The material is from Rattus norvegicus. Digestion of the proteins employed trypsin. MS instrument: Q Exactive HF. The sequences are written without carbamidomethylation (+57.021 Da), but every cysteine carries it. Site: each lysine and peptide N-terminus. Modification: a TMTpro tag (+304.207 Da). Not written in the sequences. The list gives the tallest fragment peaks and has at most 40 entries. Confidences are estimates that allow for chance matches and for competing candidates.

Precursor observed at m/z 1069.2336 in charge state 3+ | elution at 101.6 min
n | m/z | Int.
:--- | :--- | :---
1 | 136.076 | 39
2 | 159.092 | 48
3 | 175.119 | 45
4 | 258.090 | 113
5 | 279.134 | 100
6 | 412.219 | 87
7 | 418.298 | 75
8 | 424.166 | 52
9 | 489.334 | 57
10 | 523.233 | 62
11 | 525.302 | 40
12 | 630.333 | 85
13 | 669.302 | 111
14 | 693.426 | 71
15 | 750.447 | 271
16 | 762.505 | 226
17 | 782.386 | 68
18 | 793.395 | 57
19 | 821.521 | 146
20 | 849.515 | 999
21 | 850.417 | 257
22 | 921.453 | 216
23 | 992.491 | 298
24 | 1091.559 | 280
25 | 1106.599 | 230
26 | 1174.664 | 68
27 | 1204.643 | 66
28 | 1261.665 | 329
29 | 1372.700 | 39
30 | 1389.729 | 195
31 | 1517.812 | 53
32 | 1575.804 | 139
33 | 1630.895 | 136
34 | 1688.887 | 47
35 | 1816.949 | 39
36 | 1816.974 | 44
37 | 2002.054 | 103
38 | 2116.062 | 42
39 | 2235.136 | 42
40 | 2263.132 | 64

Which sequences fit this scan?
* IAGFGVPCPSVQLWQGIVAAGYGNGQVR, probability 99%

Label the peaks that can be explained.
175.119 = y1 | 630.333 = y6 | 793.395 = y7 | 850.417 = y8 | 921.453 = y9 | 992.491 = y10 | 1091.559 = y11 | 1204.643 = y12 | 1261.665 = y13 | 1575.804 = y15 | 1688.887 = y16 | 1816.949 = y17 | 418.298 = b1 | 489.334 = b2 | 693.426 = b4 | 750.447 = b5 | 849.515 = b6 | 1106.599 = b8 | 1517.812 = b12 | 1630.895 = b13 | 1816.974 = b14 | 2002.054 = b16 | 1372.700 = y14-17 | 821.521 = a6 | 258.090 = int PC | 412.219 = int PSVQ | 525.302 = int PSVQL | 669.302 = int PCPSVQ | 136.076 = immonium Y | 159.092 = immonium W